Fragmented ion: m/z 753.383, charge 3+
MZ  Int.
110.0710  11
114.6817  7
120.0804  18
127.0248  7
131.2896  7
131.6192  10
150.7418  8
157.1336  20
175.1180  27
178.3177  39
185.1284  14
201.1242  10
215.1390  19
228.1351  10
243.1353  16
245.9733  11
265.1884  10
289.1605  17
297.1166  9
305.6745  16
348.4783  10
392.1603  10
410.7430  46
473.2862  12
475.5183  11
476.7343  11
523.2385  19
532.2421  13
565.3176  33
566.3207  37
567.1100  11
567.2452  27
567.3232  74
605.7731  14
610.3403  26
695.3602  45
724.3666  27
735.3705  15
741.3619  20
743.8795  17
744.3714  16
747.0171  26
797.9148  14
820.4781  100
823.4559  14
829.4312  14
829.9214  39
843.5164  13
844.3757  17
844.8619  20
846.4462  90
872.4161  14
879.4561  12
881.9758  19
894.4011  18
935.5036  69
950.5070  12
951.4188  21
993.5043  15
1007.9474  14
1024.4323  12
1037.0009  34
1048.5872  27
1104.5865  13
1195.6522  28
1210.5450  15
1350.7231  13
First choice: SSPSHAPSPSQFIDPIHNIAR [0.99]
PTMs: none
Monoisotopic mass: 2257.1240 Da
Observed mass: 2257.127 Da
Stretches of unproven order: P3-S4, S8-Q11, P15-I16, N18-A20
Explained peaks: Imm-H 110.0710, Imm-F 120.0804, int(IA-CO) 157.1336, y1 175.1180, int(IA) 185.1284, int(NI) 228.1351, y5²⁺ 305.6745, y7²⁺ 410.7430, y4 473.2862, b11-H2O²⁺ 523.2385, b11²⁺ 532.2421, b6 567.2452, b12²⁺ 605.7731, y5 610.3403, y19³⁺ 695.3602, y20³⁺ 724.3666, y14²⁺ 797.9148, y7 820.4781, y15²⁺ 846.4462, y16²⁺ 881.9758, y8 935.5036, y17²⁺ 950.5070, y9 1048.5872, y10 1195.6522, b12 1210.5450

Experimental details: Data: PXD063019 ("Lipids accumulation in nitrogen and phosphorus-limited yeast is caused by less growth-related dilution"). The study covers Yarrowia lipolytica and Rhodotorula toruloides. Conditions of this sample: strain: IFO0880; material: cells; method: label-free data-dependent acquisition, Orbitrap Fusion Lumos. Protease: trypsin. MS/MS fragmentation: HCD.